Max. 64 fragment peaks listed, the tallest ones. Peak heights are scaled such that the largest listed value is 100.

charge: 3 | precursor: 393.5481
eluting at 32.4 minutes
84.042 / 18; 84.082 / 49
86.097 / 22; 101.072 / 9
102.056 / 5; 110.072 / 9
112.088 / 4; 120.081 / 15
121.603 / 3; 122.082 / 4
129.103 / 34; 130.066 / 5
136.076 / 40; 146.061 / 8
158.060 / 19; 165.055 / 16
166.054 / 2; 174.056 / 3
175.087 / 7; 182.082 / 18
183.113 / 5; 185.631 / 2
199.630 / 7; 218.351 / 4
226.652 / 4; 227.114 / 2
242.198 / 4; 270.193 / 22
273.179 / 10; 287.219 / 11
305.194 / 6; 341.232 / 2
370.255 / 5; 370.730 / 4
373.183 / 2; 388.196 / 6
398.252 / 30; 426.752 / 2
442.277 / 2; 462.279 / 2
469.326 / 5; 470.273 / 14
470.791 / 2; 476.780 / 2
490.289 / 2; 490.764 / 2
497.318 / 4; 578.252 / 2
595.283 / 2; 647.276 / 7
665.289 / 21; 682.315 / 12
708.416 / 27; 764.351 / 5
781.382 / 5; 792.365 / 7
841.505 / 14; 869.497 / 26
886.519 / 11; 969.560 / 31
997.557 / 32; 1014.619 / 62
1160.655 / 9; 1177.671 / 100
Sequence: RLQVSREQY
Probability correct: 0.99
Chemical formula: C50H83N17O16; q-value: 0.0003; From protein: Nitric oxide-associated protein 1 (NOA1, Q8NC60); Taxon: Homo sapiens; Neutral mass: 1177.622 Da; Order not fixed by the main ion series: R1-L2
Explained peaks:
84.042 / 18 (?); 84.082 / 49 (?)
86.097 / 22 (imm. L/I); 101.072 / 9 (imm. Q)
102.056 / 5 (imm. E); 110.072 / 9 (?)
112.088 / 4 (imm. R-NH3); 120.081 / 15 (?)
121.603 / 3 (?); 122.082 / 4 (?)
129.103 / 34 (?); 130.066 / 5 (?)
136.076 / 40 (imm. Y); 146.061 / 8 (?)
158.060 / 19 (?); 165.055 / 16 (?)
166.054 / 2 (?); 174.056 / 3 (?)
175.087 / 7 (?); 182.082 / 18 (y(1)+)
183.113 / 5 (?); 185.631 / 2 (?)
199.630 / 7 (b(3)++); 218.351 / 4 (?)
226.652 / 4 (?); 227.114 / 2 (?)
242.198 / 4 (a(2)+); 270.193 / 22 (b(2)+)
273.179 / 10 (?); 287.219 / 11 (?)
305.194 / 6 (?); 341.232 / 2 (?)
370.255 / 5 (a(3)+); 370.730 / 4 (b(6)++)
373.183 / 2 (int(SRE)); 388.196 / 6 (?)
398.252 / 30 (b(3)+); 426.752 / 2 (?)
442.277 / 2 (?); 462.279 / 2 (?)
469.326 / 5 (a(4)+); 470.273 / 14 (?)
470.791 / 2 (?); 476.780 / 2 (?)
490.289 / 2 (?); 490.764 / 2 (b(8)-NH3++)
497.318 / 4 (b(4)+); 578.252 / 2 (y(4)-NH3+)
595.283 / 2 (y(4)+); 647.276 / 7 (?)
665.289 / 21 (y(5)-NH3+); 682.315 / 12 (y(5)+)
708.416 / 27 (?); 764.351 / 5 (?)
781.382 / 5 (y(6)+); 792.365 / 7 (?)
841.505 / 14 (a(7)+); 869.497 / 26 (b(7)+)
886.519 / 11 (?); 969.560 / 31 (a(8)+)
997.557 / 32 (b(8)+); 1014.619 / 62 (?)
1160.655 / 9 (?); 1177.671 / 100 (?)

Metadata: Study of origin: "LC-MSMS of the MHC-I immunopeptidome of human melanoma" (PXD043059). Derived from Homo sapiens. Experimental condition: extract: MHC class I immunoprecipitated peptides. No protease step here; the peptides were measured undigested. The experiment used orbitrap as its mass spectrometer.